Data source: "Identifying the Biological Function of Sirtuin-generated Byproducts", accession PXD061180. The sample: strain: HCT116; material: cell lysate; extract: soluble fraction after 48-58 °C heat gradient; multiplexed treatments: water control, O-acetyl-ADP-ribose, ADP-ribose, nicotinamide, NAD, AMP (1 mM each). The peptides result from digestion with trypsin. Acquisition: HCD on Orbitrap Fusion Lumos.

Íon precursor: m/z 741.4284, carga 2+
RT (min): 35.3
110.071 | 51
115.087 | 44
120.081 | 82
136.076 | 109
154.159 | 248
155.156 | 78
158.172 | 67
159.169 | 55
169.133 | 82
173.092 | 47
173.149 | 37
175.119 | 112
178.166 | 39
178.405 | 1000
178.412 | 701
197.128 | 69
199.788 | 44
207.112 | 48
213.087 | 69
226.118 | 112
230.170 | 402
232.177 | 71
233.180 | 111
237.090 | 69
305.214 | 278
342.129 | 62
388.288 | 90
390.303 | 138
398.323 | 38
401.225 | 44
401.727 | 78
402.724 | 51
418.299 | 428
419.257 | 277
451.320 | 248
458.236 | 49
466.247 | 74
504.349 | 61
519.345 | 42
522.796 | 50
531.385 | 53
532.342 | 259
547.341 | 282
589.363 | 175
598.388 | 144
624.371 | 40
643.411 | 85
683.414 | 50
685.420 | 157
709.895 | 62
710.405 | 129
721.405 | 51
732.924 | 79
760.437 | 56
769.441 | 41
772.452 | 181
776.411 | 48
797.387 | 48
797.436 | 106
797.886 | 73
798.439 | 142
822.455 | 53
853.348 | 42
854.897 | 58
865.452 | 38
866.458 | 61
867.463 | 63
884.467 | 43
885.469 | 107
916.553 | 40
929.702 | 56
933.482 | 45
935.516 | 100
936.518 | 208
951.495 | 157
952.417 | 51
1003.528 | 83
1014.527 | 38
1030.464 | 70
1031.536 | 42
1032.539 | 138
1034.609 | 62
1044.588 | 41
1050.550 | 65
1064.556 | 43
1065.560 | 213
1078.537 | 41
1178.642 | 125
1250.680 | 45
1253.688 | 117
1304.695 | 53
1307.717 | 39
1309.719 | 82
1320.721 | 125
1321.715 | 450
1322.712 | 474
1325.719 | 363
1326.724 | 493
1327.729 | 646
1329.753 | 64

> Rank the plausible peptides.
1. [TMTpro]-LEYSSFK[TMTpro]	secure, 99%

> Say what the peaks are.
451.320	y1
598.388	y2
685.420	y3
772.452	y4
935.516	y5
1064.556	y6
418.299	b1
547.341	b2
710.405	b3
797.436	b4
884.467	b5
1031.536	b6
866.458	b5-H2O
390.303	a1
519.345	a2
769.441	a4
120.081	imm. F
136.076	imm. Y
305.214	cleaved tag
867.463	b5-H2O 13C

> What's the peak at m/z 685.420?
The ion at m/z 685.420 is y3, corresponding to the last 3 residues (SFK), charge 1+.

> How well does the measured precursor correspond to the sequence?
The m/z calculates to 741.4284, so the error is 0.0 ppm.

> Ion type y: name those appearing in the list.
y1, y2, y3, y4, y5 and y6.